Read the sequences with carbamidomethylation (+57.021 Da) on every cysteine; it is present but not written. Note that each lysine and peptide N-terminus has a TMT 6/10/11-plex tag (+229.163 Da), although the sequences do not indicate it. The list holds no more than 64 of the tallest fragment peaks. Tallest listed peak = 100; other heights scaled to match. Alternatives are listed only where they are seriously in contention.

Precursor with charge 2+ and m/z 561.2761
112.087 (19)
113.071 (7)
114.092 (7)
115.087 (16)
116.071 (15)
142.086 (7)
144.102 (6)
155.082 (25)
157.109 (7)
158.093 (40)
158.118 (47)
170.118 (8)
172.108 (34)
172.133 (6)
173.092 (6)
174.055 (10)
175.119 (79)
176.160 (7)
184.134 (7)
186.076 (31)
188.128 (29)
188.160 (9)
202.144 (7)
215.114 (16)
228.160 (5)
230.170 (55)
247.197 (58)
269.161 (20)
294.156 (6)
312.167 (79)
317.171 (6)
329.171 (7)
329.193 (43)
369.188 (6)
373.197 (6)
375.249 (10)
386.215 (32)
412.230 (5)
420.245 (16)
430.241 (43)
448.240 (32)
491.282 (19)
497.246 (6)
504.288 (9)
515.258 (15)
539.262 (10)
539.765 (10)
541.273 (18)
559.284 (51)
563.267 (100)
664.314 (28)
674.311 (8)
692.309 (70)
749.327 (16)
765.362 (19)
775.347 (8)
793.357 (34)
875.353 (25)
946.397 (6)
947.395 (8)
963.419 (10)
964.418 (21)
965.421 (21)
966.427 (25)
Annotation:
ion	m/z
Imm-R-NH3	112.087
PG internal	155.082
y(1)-H2O	157.109
y(1)-NH3	158.093
y(1)	175.119
y(2)-NH3	215.114
intact tag	230.170
y(3)-NH3	312.167
y(3)	329.193
y(4)-H2O	412.230
a(1)	420.245
y(4)	430.241
b(1)	448.240
y(5)-H2O	541.273
y(5)	559.284
b(2)	563.267
a(3)	664.314
y(6)	674.311
b(3)	692.309
a(4)	765.362
b(4)-H2O	775.347
b(4)	793.357
Rank 1: W[Dioxidation]DETPGR
Probability correct: 90%
Other candidates: n/a
Modified residues: dioxidation on W1
Elemental formula: C45[13C]4H73N12[15N]O17
Calculated mass: 1120.5352 Da
Explained intensity: 56%
Cleavages seen: 5 of 6
Order not fixed by the main ion series: P5-G6

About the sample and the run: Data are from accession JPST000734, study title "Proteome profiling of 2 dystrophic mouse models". The biological source of the sample is Mus musculus. Sample details: strain: C57BL/6 background; material: tibialis anterior muscle; health: mixed: healthy and Duchenne muscular dystrophy models; time: 80 weeks of age; multiplexed genotypes: wild type, mdx, mdx52 (3 mice each); fraction: IEF fraction 34. Proteins were cut into peptides with trypsin. The instrument was Q Exactive, and the fragmentation method was HCD.